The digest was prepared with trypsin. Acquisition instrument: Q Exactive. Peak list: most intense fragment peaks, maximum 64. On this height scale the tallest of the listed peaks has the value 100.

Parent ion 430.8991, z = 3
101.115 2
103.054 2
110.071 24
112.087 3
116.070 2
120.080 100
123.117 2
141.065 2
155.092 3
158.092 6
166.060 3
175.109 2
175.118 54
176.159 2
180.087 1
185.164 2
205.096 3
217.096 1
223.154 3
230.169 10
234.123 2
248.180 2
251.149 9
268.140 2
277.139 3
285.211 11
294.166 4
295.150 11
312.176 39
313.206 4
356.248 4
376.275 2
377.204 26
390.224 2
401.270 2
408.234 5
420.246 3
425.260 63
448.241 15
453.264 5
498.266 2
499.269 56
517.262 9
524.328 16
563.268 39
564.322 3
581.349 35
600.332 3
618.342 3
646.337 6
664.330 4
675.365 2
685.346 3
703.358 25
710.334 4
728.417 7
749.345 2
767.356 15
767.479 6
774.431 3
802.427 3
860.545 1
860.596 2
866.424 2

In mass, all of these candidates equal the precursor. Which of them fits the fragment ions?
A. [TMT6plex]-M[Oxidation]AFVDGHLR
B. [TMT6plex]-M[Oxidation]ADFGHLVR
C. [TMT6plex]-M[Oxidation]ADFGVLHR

C, i.e. [TMT6plex]-M[Oxidation]ADFGVLHR. Looking at matched b and y ions, we get 5 for A, 9 for B and 12 for C.

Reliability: almost certain, 99%
Ions assigned: Imm-F at 120.080, y3 at 425.260, b3-CH4SO at 499.269, y1 at 175.118, y2 at 312.176, b3 at 563.268, y5 at 581.349, b1 at 377.204, b5-CH4SO at 703.358, Imm-H at 110.071, y4 at 524.328, b5 at 767.356, b2 at 448.241, y2-NH3 at 295.150, whole tag at 230.169, internal LH at 251.149, y6 at 728.417, y1-NH3 at 158.092, b4-CH4SO at 646.337, y3-NH3 at 408.234, b4 at 710.334, y2-H2O at 294.166, y5-NH3 at 564.322, b6-CH4SO at 802.427, Imm-R-NH3 at 112.087, a2 at 420.246, internal LH-CO at 223.154, internal FG at 205.096, b5-H2O at 749.345, b6 at 866.424